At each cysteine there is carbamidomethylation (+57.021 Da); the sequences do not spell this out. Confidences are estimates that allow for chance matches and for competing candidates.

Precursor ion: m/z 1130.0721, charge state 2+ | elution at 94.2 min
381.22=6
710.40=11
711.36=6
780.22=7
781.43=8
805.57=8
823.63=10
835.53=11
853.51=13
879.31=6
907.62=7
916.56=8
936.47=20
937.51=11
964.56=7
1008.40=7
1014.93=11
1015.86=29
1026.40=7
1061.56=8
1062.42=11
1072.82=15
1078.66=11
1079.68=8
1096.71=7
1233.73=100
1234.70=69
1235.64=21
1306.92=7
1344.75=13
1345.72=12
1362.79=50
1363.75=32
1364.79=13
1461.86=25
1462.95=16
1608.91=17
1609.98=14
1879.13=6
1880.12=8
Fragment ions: 381.22 -> y3+; 710.40 -> y6+; 711.36 -> y6+ isotope; 780.22 -> b7-H2O+; 805.57 -> y7-H2O+; 823.63 -> y7+; 879.31 -> b8-H2O+; 936.47 -> y8+; 937.51 -> y8+ isotope; 1008.40 -> b9-H2O+; 1014.93 -> y18++; 1026.40 -> b9+; 1072.82 -> y19++; 1233.73 -> y11+; 1234.70 -> y11+ isotope; 1344.75 -> y12-H2O+; 1362.79 -> y12+; 1363.75 -> y12+ isotope; 1461.86 -> y13+; 1462.95 -> y13+ isotope; 1608.91 -> y14+; 1609.98 -> y14+ isotope
Proposed peptide: DDSEGFFVEPTVLLSKNPKH (confidence 0.99)
Formula: C102H155N25O33
Precursor mass error: +3.4 ppm
Matched intensity: 70%
Backbone bonds with an ion: 10 of 19
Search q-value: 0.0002
Taxon: Schizosaccharomyces pombe
Neutral mass: 2258.130 Da
Order not shown by the fragments: S3-F6, P10-V12, S15-N17, P18-H20

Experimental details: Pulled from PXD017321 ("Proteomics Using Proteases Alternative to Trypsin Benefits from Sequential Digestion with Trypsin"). The sample under study is from Schizosaccharomyces pombe OY26. Conditions of this sample: strain: oy26; material: whole cell lysate; extract: in-gel digest with AspN. For digestion, Asp-N was used. How were the spectra acquired? On LTQ Orbitrap Elite, using CID. Fragment m/z values are accurate only to about 0.5.